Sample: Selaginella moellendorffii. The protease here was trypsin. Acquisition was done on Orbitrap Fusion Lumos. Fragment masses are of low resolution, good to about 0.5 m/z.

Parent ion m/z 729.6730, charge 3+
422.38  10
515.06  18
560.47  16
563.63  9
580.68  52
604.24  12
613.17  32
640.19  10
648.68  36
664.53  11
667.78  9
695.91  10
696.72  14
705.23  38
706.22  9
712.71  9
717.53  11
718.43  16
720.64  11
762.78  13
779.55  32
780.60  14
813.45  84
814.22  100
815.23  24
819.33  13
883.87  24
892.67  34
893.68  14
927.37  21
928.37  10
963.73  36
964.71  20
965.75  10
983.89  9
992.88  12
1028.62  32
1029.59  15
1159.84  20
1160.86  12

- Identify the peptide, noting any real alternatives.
  1. AHFDSPSGNDPVALDLESMGK	99%

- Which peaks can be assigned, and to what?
  422.38 y(4)
515.06 b(10)^2
563.63 b(11)^2
580.68 y(11)^2
613.17 b(12)^2
648.68 b(13)^2
664.53 y(6)
705.23 b(14)^2
762.78 b(15)^2
779.55 y(7)
780.60 y(7) 13C
819.33 b(16)^2
883.87 b(17)^2
892.67 y(8)
893.68 y(8) 13C
927.37 b(18)^2
963.73 y(9)
964.71 y(9) 13C
992.88 b(19)^2
1028.62 b(10)
1029.59 b(10) 13C
1159.84 y(11)
1160.86 y(11) 13C